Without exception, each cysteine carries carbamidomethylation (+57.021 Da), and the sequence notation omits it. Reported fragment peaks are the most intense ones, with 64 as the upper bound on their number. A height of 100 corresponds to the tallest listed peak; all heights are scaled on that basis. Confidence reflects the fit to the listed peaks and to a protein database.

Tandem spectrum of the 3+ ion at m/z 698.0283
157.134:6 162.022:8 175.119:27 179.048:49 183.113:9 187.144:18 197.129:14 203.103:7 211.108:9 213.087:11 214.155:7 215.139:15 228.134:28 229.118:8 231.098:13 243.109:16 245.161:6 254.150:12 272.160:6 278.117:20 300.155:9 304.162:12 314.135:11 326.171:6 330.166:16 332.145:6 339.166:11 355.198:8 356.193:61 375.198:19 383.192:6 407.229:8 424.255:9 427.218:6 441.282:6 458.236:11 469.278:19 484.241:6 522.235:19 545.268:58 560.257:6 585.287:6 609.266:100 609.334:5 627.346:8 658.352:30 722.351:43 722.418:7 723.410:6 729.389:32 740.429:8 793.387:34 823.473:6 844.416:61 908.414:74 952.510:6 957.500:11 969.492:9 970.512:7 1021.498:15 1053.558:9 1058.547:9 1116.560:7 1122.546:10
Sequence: LNQIGTLTETLDAISM[Oxidation]AER
Conf.: 99%
Modified residues: oxidation on M16 | Molecular formula: C87H150N24O33S | Monoisotopic mass: 2091.0518 Da | Precursor error: +5.4 ppm | Share of listed intensity explained: 84% | Bond coverage: 15 of 18 | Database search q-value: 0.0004 | Precursor neutral mass: 2091.063 Da | Residues whose order the peaks leave open: L1-N2, G5-T6, T8-E9
Matched peaks: 175.119 y1, 304.162 y2, 375.198 y3, 522.235 y4, 609.266 y5, 722.351 y6, 793.387 y7, 908.414 y8, 1021.498 y9, 1122.546 y10, 228.134 b2, 356.193 b3, 469.278 b4, 627.346 b6, 740.429 b7, 970.512 b9, 458.236 y4-CH4SO, 545.268 y5-CH4SO, 658.352 y6-CH4SO, 729.389 y7-CH4SO, 844.416 y8-CH4SO, 957.500 y9-CH4SO, 1058.547 y10-CH4SO, 211.108 b2-NH3, 339.166 b3-NH3, 609.334 b6-H2O, 722.418 b7-H2O, 723.410 b7-NH3, 823.473 b8-H2O, 952.510 b9-H2O, 1053.558 b10-H2O, 441.282 a4, 187.144 internal TL-CO, 197.129 internal TL-H2O, 203.103 internal TE-CO, 213.087 internal TE-H2O, 215.139 internal TL, 229.118 internal LD, 231.098 internal TE, 243.109 internal NQ, 254.150 internal IGT-H2O, 272.160 internal IGT, 300.155 internal LDA, 314.135 internal TET-H2O, 330.166 internal TLD, 332.145 internal TET

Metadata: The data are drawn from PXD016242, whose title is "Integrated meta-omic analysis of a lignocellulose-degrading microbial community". Sample conditions: organism: SEM1b microbial consortium (Ruminiclostridium thermocellum, Coprothermobacter proteolyticus, Methanothermobacter thermautotrophicus and others); material: cells from culture; medium: spruce cellulose medium; time: 38 h. Cleavage enzyme: trypsin. Spectra were recorded on Q Exactive using HCD fragmentation.